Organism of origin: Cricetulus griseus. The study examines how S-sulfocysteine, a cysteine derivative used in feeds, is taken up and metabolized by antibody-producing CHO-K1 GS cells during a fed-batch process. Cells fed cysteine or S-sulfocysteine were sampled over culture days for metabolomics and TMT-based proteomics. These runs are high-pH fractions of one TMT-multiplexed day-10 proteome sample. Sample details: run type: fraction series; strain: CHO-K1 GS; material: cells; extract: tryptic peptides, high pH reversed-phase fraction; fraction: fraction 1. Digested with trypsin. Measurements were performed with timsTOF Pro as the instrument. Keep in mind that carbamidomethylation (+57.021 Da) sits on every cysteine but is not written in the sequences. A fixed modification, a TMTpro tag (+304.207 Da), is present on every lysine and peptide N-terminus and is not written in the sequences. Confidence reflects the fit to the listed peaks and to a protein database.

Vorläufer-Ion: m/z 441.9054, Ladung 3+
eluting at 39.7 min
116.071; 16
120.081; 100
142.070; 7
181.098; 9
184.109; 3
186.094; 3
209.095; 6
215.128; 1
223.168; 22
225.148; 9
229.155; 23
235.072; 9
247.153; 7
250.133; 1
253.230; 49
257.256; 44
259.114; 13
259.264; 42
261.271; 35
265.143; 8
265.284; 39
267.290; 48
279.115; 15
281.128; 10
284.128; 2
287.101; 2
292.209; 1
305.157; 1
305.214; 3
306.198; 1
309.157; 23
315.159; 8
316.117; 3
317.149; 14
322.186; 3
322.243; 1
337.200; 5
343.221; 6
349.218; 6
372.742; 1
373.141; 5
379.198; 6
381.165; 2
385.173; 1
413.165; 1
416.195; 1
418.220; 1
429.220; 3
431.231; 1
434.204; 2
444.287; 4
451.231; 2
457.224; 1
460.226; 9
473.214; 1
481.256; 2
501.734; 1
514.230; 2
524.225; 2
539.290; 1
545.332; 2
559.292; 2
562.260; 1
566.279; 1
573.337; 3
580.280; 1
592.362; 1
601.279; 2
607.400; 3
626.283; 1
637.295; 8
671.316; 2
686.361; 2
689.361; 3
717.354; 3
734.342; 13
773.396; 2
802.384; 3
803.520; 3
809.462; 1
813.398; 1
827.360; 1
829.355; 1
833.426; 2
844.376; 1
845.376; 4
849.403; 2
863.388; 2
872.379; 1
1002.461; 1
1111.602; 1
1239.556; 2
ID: REPGEEFR
Confidence: very high
Modifications: only the fixed ones; Error: +3.0 ppm; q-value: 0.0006
Interpreted peaks:
m/z 120.081: Imm-F
m/z 734.342: y6
m/z 637.295: y5
m/z 845.376: y7-H2O
m/z 573.337: b2-NH3
m/z 322.186: y2
m/z 305.214: intact tag
m/z 863.388: y7
m/z 451.231: y3
m/z 434.204: y3-NH3
m/z 580.280: y4
m/z 305.157: y2-NH3
m/z 562.260: y4-H2O